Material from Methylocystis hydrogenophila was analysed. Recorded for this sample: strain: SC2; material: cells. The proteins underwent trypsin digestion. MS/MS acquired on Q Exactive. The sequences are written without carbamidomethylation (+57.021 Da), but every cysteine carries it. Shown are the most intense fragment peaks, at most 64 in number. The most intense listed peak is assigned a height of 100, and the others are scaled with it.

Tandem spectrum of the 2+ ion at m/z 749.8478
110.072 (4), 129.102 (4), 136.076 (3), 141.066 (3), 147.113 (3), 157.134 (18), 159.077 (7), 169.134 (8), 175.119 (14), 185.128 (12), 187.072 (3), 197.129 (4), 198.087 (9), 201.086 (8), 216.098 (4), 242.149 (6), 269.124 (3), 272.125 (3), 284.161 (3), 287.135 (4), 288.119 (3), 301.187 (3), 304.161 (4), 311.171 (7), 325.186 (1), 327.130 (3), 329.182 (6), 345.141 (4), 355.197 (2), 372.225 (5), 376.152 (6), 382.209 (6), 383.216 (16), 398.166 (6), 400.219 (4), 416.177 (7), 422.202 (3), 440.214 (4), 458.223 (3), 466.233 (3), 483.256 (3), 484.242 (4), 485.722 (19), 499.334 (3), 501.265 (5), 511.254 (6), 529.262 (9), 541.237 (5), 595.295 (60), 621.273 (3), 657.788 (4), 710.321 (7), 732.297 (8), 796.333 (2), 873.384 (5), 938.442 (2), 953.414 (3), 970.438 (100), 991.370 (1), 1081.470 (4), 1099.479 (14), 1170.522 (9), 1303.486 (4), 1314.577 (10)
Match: ALGSAEPYDPDAHR (confidence 99%)
Modified residues: none; Molecular formula: C64H95N19O23; Calculated mass: 1497.6848 Da; Error: -2.5 ppm; Explained intensity: 81%; Bond coverage: 10 of 13; From protein: Glucans biosynthesis protein (EHO51_00670, A0A3G8M261); Position in protein: 424-437
Interpreted peaks: y8 = 970.438, y5 = 595.295, y8++ = 485.722, a2 = 157.134, y3 = 383.216, y1 = 175.119, y9 = 1099.479, b2 = 185.128, y12 = 1314.577, GSA-H2O internal = 198.087, y10 = 1170.522, b6 = 529.262, AE internal = 201.086, y6 = 710.321, SA internal = 159.077, b4-H2O = 311.171, b6-H2O = 511.254, b4 = 329.182, PYD internal = 376.152, b3 = 242.149, b5-H2O = 382.209, a6 = 501.265, y9-H2O++ = 541.237, a5 = 372.225, y7 = 873.384, GSAE internal = 345.141, b5 = 400.219, GSA internal = 216.098, imm(H) = 110.072, y9-H2O = 1081.470, y12++ = 657.788, imm(Y) = 136.076, SA-H2O internal = 141.066, SAE internal = 288.119, y8-NH3 = 953.414, a4 = 301.187, DA internal = 187.072